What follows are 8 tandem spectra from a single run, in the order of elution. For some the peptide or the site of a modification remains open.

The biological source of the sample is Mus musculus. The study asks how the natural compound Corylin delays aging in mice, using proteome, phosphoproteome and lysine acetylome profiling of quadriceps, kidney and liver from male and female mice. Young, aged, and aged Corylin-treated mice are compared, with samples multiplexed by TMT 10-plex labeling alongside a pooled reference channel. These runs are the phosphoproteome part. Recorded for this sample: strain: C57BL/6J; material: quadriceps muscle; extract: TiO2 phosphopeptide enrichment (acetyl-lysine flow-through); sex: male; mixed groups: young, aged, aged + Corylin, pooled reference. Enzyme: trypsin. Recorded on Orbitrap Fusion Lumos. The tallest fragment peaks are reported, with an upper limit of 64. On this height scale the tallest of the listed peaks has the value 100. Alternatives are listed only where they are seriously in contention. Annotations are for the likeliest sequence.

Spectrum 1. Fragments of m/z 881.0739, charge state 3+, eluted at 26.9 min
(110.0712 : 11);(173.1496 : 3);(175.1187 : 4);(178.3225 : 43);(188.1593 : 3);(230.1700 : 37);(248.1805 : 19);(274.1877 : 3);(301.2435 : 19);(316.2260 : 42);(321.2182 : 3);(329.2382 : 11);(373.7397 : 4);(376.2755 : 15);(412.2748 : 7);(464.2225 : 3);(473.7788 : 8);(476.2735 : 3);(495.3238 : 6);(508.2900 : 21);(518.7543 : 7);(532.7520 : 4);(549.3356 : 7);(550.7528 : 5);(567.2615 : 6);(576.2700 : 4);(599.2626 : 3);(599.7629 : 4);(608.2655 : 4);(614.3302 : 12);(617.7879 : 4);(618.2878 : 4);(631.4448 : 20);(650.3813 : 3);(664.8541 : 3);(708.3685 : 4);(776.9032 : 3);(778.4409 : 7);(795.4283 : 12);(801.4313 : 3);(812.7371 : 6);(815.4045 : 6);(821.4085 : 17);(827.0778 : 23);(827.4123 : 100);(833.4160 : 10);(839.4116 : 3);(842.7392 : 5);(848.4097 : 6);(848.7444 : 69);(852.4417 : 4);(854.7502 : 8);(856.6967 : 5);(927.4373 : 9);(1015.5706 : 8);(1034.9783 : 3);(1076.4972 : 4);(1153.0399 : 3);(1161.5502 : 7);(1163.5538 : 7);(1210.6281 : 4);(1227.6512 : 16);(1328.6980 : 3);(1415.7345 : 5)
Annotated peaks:
- y1, 376.2755
- y3, 631.4448
- y3^2, 316.2260
- y4^2, 373.7397
- y6^2, 473.7788
- b1, 329.2382
- b2, 476.2735
- b8^2, 608.2655
- y7-98, 1015.5706
- y7-98^2, 508.2900
- y9-98, 1227.6512
- y9-98^2, 614.3302
- y10-98, 1328.6980
- y10-98^2, 664.8541
- y11-98, 1415.7345
- y11-98^2, 708.3685
- y12-98^2, 776.9032
- b2-64, 412.2748
- b3-64, 549.3356
- b4-64, 650.3813
- b5-64, 778.4409
- b6-64, 927.4373
- b8-18^2, 599.2626
- a1, 301.2435
- prec-98^3, 848.4097
- immonium H, 110.0712
- cleaved tag, 230.1700
- b8-18^2 M+1, 599.7629
Sequence: (+229.16)-VM(+15.99)HTQC(+45.99)HSTPDS(+79.97)AEDVRK(+229.16)
Assignment confidence: very strong
Chemical formula: C99[13C]8H176N29[15N]2O38PS3; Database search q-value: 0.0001; Measured neutral mass: 2640.200 Da

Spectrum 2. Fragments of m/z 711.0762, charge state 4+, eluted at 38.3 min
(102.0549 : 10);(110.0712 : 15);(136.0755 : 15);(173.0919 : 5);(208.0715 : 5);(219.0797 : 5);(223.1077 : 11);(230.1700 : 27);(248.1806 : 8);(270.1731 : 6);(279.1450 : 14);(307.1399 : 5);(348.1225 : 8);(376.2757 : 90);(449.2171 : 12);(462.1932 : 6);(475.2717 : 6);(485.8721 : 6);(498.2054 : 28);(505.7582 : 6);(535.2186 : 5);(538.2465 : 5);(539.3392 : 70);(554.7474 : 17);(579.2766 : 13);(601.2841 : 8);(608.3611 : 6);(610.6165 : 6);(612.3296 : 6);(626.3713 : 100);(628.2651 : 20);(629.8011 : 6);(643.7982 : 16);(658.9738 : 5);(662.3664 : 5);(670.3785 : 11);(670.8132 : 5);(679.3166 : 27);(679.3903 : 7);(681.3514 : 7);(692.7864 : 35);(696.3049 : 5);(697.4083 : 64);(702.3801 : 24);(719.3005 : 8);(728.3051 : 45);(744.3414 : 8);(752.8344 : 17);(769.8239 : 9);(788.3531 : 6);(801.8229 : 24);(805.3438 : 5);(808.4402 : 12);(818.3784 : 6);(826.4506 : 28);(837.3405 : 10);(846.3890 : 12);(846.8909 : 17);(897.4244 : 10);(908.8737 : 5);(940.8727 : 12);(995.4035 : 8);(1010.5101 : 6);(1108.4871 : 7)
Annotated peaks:
- y1, 376.2757
- y2, 539.3392
- y2^2, 270.1731
- y3, 626.3713
- y4, 697.4083
- y5, 826.4506
- b3, 475.2717
- b4, 612.3296
- b7, 995.4035
- b7^2, 498.2054
- b8, 1108.4871
- b8^2, 554.7474
- y3-18, 608.3611
- y5-18, 808.4402
- b5-98, 681.3514
- b7-98, 897.4244
- b7-98^2, 449.2171
- b8-98, 1010.5101
- b8-98^2, 505.7582
- immonium E, 102.0549
- immonium H, 110.0712
- immonium Y, 136.0755
- cleaved tag, 230.1700
Sequence: (+229.16)-ASSHS(+79.97)TDLMEAMAMGSVEASYK(+229.16)
Assignment confidence: moderate
Could also be: (+229.16)-ASSHST(+79.97)DLMEAMAMGSVEASYK(+229.16) - very weak
The site of the modification is ambiguous.
Measured neutral mass: 2840.276 Da

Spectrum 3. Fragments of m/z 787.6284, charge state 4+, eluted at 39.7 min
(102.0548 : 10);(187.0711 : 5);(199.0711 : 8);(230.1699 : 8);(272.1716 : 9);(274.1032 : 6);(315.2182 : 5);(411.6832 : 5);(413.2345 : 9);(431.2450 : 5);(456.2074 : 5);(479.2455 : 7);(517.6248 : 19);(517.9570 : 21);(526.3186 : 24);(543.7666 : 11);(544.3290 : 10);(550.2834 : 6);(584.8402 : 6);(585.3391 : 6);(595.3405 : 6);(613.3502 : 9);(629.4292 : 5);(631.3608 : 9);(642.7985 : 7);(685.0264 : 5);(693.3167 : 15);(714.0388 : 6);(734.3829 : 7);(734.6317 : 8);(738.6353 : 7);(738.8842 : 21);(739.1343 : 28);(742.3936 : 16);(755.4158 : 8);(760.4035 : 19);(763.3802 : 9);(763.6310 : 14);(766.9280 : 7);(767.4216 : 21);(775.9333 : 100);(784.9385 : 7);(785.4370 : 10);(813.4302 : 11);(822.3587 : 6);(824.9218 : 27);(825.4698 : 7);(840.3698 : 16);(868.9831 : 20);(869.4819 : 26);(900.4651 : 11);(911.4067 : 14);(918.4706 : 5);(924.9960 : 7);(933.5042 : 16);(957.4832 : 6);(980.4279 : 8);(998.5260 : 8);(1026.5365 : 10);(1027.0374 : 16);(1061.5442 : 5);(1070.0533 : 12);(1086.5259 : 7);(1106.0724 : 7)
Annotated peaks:
- y2, 272.1716
- y3, 629.4292
- y3^2, 315.2182
- y12^2, 824.9218
- y12^3, 550.2834
- b3, 431.2450
- b4, 544.3290
- b6, 840.3698
- b7, 911.4067
- y8-98^2, 584.8402
- y12-98^2, 775.9333
- y13-98^2, 825.4698
- y14-98^2, 868.9831
- y15-98^2, 933.5042
- y17-98^2, 1026.5365
- y18-98^2, 1070.0533
- b3-18, 413.2345
- b4-18, 526.3186
- b5-98, 613.3502
- b5-18, 693.3167
- b6-98, 742.3936
- b6-18, 822.3587
- b7-98, 813.4302
- b8-98, 900.4651
- b8-18, 980.4279
- b9-98, 957.4832
- b10-98, 1086.5259
- GE internal, 187.0711
- SGE internal, 274.1032
- immonium E, 102.0548
- cleaved tag, 230.1699
- y8-98^2 M+1, 585.3391
- y14-98^2 M+1, 869.4819
- y17-98^2 M+1, 1027.0374
Sequence: (+229.16)-GGSIS(+79.97)EASGEESVPLGDRGS(+79.97)QEK(+229.16)PR
Assignment confidence: moderate
Could also be: (+229.16)-GGS(+79.97)ISEASGEESVPLGDRGS(+79.97)QEK(+229.16)PR - very weak
The site of the modification is ambiguous.
Measured neutral mass: 3146.484 Da

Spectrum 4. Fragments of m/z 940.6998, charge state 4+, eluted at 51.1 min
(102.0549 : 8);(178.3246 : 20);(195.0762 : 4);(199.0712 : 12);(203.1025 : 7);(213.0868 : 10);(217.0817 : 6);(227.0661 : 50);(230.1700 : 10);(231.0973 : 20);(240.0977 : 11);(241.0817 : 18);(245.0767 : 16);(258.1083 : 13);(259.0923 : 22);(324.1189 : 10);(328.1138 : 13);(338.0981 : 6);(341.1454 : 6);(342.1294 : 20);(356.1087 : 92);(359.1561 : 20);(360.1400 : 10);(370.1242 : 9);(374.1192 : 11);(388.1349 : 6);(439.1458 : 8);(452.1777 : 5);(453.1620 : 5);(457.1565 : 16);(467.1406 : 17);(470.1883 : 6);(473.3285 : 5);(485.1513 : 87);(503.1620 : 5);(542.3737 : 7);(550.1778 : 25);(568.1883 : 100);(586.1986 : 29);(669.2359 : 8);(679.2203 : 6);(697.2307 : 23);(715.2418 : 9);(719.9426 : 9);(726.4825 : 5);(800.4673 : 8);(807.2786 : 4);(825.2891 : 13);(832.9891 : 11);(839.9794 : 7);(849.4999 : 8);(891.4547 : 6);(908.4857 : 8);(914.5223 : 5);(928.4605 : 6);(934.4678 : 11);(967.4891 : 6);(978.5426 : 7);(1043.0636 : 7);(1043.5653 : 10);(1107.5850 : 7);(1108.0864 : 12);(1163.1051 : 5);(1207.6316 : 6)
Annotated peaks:
- y2, 473.3285
- y4, 726.4825
- y5^2, 542.3737
- y10^2, 849.4999
- y12^2, 978.5426
- y13^2, 1043.0636
- y14^2, 1107.5850
- b2, 245.0767
- b3, 374.1192
- b4, 503.1620
- y15-17^2, 1163.1051
- b2-18, 227.0661
- b3-18, 356.1087
- b4-18, 485.1513
- b5-18, 586.1986
- b6-18, 715.2418
- a1, 102.0549
- a2, 217.0817
- TEQ-18 internal, 341.1454
- EET-18 internal, 342.1294
- TEQ internal, 359.1561
- EET internal, 360.1400
- EEE-18 internal, 370.1242
- EEE internal, 388.1349
- cleaved tag, 230.1700
- y13^2 M+1, 1043.5653
- y14^2 M+1, 1108.0864
Sequence: (+42.01)-SDEETEQVEEEAQEEEEVQEEEK(+229.16)PRPK(+229.16)
Assignment confidence: strong
Chemical formula: C150[13C]8H249N37[15N]2O66; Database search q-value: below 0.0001; Measured neutral mass: 3758.770 Da

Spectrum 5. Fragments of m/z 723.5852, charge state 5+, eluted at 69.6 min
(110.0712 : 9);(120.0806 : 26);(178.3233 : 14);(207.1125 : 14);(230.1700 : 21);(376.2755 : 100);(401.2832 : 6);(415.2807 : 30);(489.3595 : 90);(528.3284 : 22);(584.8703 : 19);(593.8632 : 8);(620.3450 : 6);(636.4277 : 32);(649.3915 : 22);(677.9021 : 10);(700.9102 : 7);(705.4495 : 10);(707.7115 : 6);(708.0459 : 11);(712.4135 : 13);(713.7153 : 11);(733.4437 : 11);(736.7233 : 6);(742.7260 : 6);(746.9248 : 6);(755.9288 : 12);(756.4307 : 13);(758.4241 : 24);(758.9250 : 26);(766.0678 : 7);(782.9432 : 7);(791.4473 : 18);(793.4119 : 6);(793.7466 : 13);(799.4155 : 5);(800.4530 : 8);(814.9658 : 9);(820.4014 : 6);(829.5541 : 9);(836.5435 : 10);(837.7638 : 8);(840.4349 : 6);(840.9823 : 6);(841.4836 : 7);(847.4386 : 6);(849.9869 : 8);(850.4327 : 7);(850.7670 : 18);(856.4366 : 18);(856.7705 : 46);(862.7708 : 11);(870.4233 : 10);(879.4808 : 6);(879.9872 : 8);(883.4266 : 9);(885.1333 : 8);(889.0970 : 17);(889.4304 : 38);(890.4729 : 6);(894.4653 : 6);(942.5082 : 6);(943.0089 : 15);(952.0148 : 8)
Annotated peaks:
- y1, 376.2755
- y2, 489.3595
- y3, 636.4277
- y5, 836.5435
- b3, 829.5541
- b3^2, 415.2807
- b5^2, 528.3284
- b6^2, 584.8703
- b7^2, 649.3915
- b8^2, 677.9021
- b11^2, 840.4349
- b21^3, 889.0970
- y4-18, 705.4495
- b9-98^2, 712.4135
- b11-98^2, 791.4473
- b12-98^2, 840.9823
- immonium H, 110.0712
- immonium F, 120.0806
- cleaved tag, 230.1700
- b12-98^2 M+1, 841.4836
- b21^3 M+1, 889.4304
Sequence: (+229.16)-K(+229.16)IEPELEGS(+79.97)SAVTSHDSSTNGLISFIK(+229.16)
Assignment confidence: strong
Could also be: (+229.16)-K(+229.16)IEPELEGSS(+79.97)AVTSHDSSTNGLISFIK(+229.16) - very weak
The site of the modification is ambiguous.
Chemical formula: C147[13C]12H261N35[15N]3O54P; Measured neutral mass: 3612.890 Da

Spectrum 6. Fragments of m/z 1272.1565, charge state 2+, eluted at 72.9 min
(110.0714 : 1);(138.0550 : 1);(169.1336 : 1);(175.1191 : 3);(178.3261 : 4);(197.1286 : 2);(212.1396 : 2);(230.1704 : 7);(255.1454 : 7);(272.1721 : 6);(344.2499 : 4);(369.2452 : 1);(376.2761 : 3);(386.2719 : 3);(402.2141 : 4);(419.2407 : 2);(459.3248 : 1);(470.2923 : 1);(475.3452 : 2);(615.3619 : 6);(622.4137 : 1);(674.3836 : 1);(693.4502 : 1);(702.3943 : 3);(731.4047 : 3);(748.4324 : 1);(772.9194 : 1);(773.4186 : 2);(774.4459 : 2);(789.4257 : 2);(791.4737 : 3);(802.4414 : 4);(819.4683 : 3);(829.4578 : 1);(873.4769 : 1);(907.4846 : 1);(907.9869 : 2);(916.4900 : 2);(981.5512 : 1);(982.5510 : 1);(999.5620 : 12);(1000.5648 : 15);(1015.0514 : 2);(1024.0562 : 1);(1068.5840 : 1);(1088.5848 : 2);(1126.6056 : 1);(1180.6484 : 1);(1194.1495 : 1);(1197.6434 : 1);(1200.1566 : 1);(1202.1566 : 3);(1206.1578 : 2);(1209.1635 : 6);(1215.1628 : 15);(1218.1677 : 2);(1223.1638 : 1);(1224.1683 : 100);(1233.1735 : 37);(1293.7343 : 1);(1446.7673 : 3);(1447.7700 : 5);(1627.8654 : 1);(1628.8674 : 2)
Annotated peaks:
- y1, 175.1191
- y2, 272.1721
- y3, 419.2407
- y5, 615.3619
- y6, 702.3943
- y7, 789.4257
- y9, 999.5620
- b1, 386.2719
- b5, 748.4324
- b6, 819.4683
- y2-17, 255.1454
- y3-17, 402.2141
- y9-18, 981.5512
- y10-98, 1068.5840
- b2-17, 470.2923
- b4-17, 674.3836
- b5-17, 731.4047
- b6-17, 802.4414
- b13-98, 1446.7673
- a2, 459.3248
- a6, 791.4737
- prec-98^2, 1223.1638
- cleaved tag, 230.1704
- y9-18 M+1, 982.5510
- y9 M+1, 1000.5648
Sequence: (+229.16)-RTFGGAPGFSLGS(+79.97)PLSSPVFPR
Assignment confidence: strong
Chemical formula: C111[13C]4H177N29[15N]O33P; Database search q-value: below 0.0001; Measured neutral mass: 2542.298 Da

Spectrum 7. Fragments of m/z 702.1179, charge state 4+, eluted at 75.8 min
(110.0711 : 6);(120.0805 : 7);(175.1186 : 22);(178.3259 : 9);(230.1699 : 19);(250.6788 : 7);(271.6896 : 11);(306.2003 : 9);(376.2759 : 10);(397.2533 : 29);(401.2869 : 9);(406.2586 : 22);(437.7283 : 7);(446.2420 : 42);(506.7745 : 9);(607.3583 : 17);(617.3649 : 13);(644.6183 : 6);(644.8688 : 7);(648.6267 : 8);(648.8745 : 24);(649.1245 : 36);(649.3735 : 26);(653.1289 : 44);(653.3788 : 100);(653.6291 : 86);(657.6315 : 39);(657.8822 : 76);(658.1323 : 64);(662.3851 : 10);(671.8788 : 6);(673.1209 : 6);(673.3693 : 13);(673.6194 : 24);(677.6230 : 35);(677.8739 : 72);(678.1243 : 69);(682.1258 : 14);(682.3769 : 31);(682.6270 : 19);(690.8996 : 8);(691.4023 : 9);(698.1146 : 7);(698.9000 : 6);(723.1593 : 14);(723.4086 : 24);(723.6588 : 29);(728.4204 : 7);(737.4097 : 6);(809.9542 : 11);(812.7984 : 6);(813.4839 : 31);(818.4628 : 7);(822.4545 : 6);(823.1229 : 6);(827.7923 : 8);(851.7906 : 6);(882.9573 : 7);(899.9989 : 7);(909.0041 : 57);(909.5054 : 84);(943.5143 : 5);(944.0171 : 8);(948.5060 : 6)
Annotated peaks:
- y1, 175.1186
- y3, 401.2869
- y5, 617.3649
- y7, 813.4839
- y10^2, 607.3583
- y11^2, 671.8788
- y12^2, 728.4204
- y13^2, 809.9542
- y15^2, 909.0041
- b2^2, 271.6896
- b4, 822.4545
- y15-18^2, 899.9989
- y16-98^2, 943.5143
- b3-98^2, 306.2003
- b5-98^2, 446.2420
- prec-98^4, 677.6230
- cleaved tag, 230.1699
- prec-98^4 M+1, 677.8739
- prec-98^4 M+2, 678.1243
- y15^2 M+1, 909.5054
- y16-98^2 M+1, 944.0171
Sequence: (+229.16)-RRS(+79.97)LS(+79.97)PTYIELMRPVSELIR
Assignment confidence: strong
Could also be: (+229.16)-RRS(+79.97)LSPT(+79.97)YIELMRPVSELIR - very weak
The site of the modification is ambiguous.
Chemical formula: C114[13C]4H204N33[15N]O38P2S; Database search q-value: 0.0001; Measured neutral mass: 2804.442 Da

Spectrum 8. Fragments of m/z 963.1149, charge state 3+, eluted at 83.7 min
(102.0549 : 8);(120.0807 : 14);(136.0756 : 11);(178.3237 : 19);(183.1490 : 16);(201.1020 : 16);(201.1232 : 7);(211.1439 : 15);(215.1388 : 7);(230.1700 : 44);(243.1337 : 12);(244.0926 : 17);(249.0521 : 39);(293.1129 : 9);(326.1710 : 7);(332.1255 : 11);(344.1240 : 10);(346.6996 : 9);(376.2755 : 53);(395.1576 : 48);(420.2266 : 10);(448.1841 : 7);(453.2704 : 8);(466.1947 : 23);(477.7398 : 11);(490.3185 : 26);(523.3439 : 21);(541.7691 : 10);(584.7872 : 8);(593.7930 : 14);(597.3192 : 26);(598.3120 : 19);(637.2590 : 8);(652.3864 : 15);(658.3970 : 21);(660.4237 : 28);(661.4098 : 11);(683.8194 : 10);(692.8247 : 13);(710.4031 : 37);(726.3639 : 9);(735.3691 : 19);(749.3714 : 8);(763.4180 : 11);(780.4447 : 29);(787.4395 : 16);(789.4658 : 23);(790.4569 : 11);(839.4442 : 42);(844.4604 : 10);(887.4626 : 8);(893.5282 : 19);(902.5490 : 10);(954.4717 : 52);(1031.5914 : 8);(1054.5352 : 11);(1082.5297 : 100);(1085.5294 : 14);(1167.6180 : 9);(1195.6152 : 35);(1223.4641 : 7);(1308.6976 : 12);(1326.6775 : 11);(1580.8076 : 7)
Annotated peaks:
- y1, 376.2755
- y2, 490.3185
- y4, 660.4237
- y5, 789.4658
- y6, 902.5490
- y7, 1031.5914
- b4, 658.3970
- b5, 787.4395
- b6, 844.4604
- b9-98, 1085.5294
- immonium E, 102.0549
- immonium Y, 136.0756
- cleaved tag, 230.1700
Sequence: (+229.16)-LSLDEGGS(+79.97)DTES(+79.97)LYEIEGLNK(+229.16)
Assignment confidence: weak
Could also be: (+229.16)-LSLDEGGS(+79.97)DTESLY(+79.97)EIEGLNK(+229.16) - very weak; (+229.16)-LSLDEGGSDT(+79.97)ES(+79.97)LYEIEGLNK(+229.16) - very weak
The site of the modification is ambiguous.
Measured neutral mass: 2886.323 Da